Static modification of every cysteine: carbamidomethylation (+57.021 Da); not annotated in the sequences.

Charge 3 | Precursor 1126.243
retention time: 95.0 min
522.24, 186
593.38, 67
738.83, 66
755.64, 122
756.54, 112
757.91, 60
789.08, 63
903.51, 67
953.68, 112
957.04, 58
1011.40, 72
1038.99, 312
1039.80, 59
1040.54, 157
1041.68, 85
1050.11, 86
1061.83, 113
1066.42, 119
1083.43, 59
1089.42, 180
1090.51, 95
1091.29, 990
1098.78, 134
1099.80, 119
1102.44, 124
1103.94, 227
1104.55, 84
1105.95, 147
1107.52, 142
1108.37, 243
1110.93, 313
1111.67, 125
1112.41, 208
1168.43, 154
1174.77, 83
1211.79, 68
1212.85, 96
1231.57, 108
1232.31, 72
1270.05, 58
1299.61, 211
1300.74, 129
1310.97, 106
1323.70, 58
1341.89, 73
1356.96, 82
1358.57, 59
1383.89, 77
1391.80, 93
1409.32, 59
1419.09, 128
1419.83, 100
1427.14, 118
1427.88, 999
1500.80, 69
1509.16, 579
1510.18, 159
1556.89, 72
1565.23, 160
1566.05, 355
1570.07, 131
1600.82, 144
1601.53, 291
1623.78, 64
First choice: (carb)-AALSAGKVPP(ox)ETIDSVIVGNVMQSSSDAAYLAR - very weak / (carb)-AALSAGKVP(ox)PETIDSVIVGNVMQSSSDAAYLAR - very weak
The doubt is over which residue is modified.
Neutral mass: 3375.707 Da
What each peak is for the leading candidate:
  522.24 y4
  593.38 y5
  953.68 y9
  1040.54 y10
  1168.43 y11
  1299.61 y12
  1098.78 y21²⁺
  1270.05 y24²⁺
  1212.85 b24²⁺
  1427.88 b29²⁺
  1566.05 b31²⁺
  1391.80 b14-H2O
  1383.89 b28-H2O²⁺
  1500.80 b30-H2O²⁺
  1041.68 y10 isotope
  1300.74 y12 isotope

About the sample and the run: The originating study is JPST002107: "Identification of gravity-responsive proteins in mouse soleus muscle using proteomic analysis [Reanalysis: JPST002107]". Organism(s): Mus musculus. The sample was digested using trypsin. Fragment spectra were generated by CID and measured on LTQ Orbitrap Elite. Low-resolution MS/MS; allow 0.5 m/z on fragment masses.